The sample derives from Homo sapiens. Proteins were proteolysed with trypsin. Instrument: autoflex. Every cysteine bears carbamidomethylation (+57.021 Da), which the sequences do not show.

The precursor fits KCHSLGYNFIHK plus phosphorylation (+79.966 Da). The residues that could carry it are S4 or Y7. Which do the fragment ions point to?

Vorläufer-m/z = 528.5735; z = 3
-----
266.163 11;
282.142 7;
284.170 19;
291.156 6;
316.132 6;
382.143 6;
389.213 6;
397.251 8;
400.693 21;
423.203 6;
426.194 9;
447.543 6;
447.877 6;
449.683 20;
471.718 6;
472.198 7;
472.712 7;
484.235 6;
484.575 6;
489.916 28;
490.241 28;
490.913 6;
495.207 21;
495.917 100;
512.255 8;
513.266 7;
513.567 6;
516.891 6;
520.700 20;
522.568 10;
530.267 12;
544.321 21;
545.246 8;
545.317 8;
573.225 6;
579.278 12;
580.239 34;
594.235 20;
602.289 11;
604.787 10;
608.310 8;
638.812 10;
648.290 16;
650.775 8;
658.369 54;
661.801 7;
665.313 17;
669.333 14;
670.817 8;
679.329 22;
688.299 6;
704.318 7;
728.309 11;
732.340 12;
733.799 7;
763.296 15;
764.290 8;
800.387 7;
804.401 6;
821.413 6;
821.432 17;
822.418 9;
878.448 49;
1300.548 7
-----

On the basis of b_6 at 763.296, y_6 at 821.432 and y_7 at 878.448, the site that fits is S4, not Y7. S4 is the modified position, so the peptide reads KCHS[Phospho]LGYNFIHK.

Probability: 99%
Assigned peaks:
ion	m/z
y_2	284.170
b_6 2+	382.143
y_3	397.251
b_3	426.194
b_8-H3PO4 2+	471.718
b_4-H3PO4	495.207
precursor-H3PO4 3+	495.917
internal NFIH	512.255
b_8 2+	520.700
precursor-H2O 3+	522.568
y_4	544.321
b_9-H3PO4 2+	545.246
b_9 2+	594.235
y_10 2+	648.290
b_10 2+	650.775
y_5	658.369
b_6-H3PO4	665.313
y_11-H3PO4 2+	679.329
y_11 2+	728.309
b_6	763.296
y_6-NH3	804.401
y_6	821.432
y_7	878.448
b_10	1300.548